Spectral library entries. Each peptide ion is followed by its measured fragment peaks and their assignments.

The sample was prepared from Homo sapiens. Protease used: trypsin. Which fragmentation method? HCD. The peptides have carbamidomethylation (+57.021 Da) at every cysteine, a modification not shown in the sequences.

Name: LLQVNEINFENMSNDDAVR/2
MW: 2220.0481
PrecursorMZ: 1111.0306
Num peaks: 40
101.071 57 immonium Q
199.183 34 a2
227.177 33 b2
228.136 29 int. QV
242.151 19 int. LQ
285.157 15
301.132 22
341.150 17
345.227 32 y3
355.235 82 b3
357.214 15
400.200 21
460.251 23 y4
471.233 33
542.280 26
641.361 16
656.321 22
680.366 16 b6-NH3
689.326 20 y6
697.392 24 b6
756.402 16
776.360 21 y7
907.404 25 y8
989.436 15 y17-NH3 2+
1021.439 28 y9
1094.553 17
1150.479 31 y10
1151.482 32 y10 isotope
1297.541 27 y11
1298.543 29 y11 isotope
1395.576 20
1406.648 17
1411.587 94 y12
1412.593 100 y12 isotope
1524.676 44 y13
1654.707 44
1767.765 51 y15
1768.759 86 y15 isotope
1832.820 16
1867.821 59
Reliability: high

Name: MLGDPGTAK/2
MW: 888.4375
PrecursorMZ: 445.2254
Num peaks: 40
104.053 40 immonium M
129.102 5 y1-H2O
130.087 2 y1-NH3
143.118 2 int. LG-CO
147.113 5 y1
155.082 3 int. PG
169.134 2
171.113 2 int. LG
172.116 29
189.088 1
217.137 92 a2
218.151 6 y2
228.134 1 y5-H2O 2+
238.119 3 int. PGT-H2O
244.167 2
245.132 8 b2
256.130 6 int. PGT
286.140 3 y6-NH3 2+
299.171 2
301.188 1 y3-H2O
302.154 1 b3
309.155 3
319.198 6 y3
327.130 2 int. GDPG
327.166 7 int. PGTA
345.177 3
376.219 5 y4
410.166 1
428.179 3
437.252 2
455.261 9 y5-H2O
473.271 100 y5
481.204 3
499.215 3
541.263 2
588.297 4 y6
612.300 2
627.314 2 y7-H2O
645.320 40 y7
758.404 23 y8
Reliability: high